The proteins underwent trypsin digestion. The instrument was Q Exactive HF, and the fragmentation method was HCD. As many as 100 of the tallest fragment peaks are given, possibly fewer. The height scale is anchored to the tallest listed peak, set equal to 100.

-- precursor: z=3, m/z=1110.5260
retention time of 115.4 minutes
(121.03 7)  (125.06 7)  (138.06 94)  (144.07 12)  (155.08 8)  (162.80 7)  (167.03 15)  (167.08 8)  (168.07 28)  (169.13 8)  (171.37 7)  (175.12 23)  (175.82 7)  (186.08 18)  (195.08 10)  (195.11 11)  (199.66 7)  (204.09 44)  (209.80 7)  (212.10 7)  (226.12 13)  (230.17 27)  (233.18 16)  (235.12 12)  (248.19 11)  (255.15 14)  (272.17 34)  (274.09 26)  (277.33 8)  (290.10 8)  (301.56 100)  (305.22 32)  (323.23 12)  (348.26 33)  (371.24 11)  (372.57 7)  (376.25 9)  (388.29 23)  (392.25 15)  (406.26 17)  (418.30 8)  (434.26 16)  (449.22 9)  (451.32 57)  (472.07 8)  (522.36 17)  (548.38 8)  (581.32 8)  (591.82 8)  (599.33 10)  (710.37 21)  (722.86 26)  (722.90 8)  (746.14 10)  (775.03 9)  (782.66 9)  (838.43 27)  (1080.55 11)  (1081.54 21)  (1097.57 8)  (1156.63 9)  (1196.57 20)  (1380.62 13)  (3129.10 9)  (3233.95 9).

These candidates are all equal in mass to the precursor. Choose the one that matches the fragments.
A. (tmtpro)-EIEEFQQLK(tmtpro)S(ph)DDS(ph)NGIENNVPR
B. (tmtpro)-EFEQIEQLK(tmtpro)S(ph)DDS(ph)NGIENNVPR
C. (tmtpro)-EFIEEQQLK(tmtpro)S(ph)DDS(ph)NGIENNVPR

Option B: (tmtpro)-EFEQIEQLK(tmtpro)S(ph)DDS(ph)NGIENNVPR. The b and y ions that match come to 6 for A, 9 for B and 7 for C.

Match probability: 99%
Marked peaks:
y1 175.12
y2-NH3 255.15
y2 272.17
cleaved tag 305.22
y3 371.24
a1 406.26
b1 434.26
b2 581.32
y5 599.33
b3 710.37
b4 838.43
b6 1080.55
y10-H3PO4 1081.54
y11-H3PO4 1196.57